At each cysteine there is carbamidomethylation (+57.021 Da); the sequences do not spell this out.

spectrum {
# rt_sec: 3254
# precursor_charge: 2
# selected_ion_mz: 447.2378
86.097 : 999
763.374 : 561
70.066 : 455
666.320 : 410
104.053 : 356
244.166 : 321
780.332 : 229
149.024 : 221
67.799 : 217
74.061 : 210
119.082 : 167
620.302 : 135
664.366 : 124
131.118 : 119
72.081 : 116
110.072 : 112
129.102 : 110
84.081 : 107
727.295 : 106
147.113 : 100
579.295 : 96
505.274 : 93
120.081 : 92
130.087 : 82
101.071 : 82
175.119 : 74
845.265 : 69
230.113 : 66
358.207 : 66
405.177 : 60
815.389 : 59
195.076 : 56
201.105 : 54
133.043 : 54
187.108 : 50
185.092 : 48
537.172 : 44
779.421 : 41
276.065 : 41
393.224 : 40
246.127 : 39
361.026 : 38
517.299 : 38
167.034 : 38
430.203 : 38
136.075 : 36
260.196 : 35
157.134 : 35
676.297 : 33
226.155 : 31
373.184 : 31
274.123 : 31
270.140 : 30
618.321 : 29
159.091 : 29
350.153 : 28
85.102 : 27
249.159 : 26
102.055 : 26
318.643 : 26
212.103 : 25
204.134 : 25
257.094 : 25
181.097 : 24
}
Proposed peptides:
1) TQFEQLK | good, 90%
Mods: none; Formula: C40H64N10O13; Precursor mass error: -4.9 ppm; Intensity explained: 30%; Cleavages seen: 4 of 6; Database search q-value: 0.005; Measured neutral mass: 892.461 Da
Explained peaks: imm. L/I at 86.10; a1 at 74.06; y5 at 664.37; y1-H2O at 129.10; imm. K-NH3 at 84.08; y1 at 147.11; imm. F at 120.08; y1-NH3 at 130.09; imm. Q at 101.07; b2 at 230.11; internal QFE at 405.18; y4 at 517.30; y2 at 260.20; imm. E at 102.06; b2-H2O at 212.10

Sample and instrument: The sample material stems from Rattus norvegicus. NGF-differentiated PC12 cells were lysed in 8 M urea, reduced, alkylated and digested with trypsin/Lys-C; phosphopeptides were enriched with TiO2. Nano-LC on a PepMap C18 column, 180 min gradient, Q Exactive, label-free quantification. The digest was prepared with trypsin. Run on Q Exactive.